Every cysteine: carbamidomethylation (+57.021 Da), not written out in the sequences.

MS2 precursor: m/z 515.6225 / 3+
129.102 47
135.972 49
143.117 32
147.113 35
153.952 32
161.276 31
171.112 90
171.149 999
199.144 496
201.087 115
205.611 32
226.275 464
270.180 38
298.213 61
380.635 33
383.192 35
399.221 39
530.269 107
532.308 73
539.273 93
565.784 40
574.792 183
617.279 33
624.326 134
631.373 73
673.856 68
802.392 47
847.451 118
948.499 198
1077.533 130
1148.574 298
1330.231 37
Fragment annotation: y1-H2O 129.102, int(VA-CO) 143.117, y1 147.113, int(VA) 171.112, a2 171.149, b2 199.144, int(AE) 201.087, int(VVA) 270.180, b3 298.213, int(VVAE) 399.221, y9-H2O²⁺ 530.269, y4 532.308, y9²⁺ 539.273, y10-H2O²⁺ 565.784, y10²⁺ 574.792, y11²⁺ 624.326, y5 631.373, y12²⁺ 673.856, y7 847.451, y8 948.499, y9 1077.533, y10 1148.574
Possible identities:
- VVVVAETSEVKQEK, 99%
PTMs: none
Error: -0.0 ppm
Explained intensity: 81%
Backbone bonds with an ion: 9 of 13
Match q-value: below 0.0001
From protein: Uncharacterized protein (CHLRE_07g340200v5, A8ITK6)
Location: 299-312
Organism: Chlamydomonas reinhardtii
Observed mass: 1543.846 Da
Residues the ladder does not order: S8-E9, K11-E13

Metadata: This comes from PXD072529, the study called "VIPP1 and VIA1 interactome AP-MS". The study covers Synechocystis sp. PCC 6803 and Chlamydomonas reinhardtii. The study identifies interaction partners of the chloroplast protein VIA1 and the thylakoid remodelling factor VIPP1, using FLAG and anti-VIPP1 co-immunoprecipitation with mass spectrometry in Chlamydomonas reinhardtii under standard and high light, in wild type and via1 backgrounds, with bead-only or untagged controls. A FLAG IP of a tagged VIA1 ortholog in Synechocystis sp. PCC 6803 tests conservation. Sample conditions: extract: co-immunoprecipitation eluate, in-gel trypsin digest. Proteolysis was carried out with trypsin. Method used for fragmentation: HCD.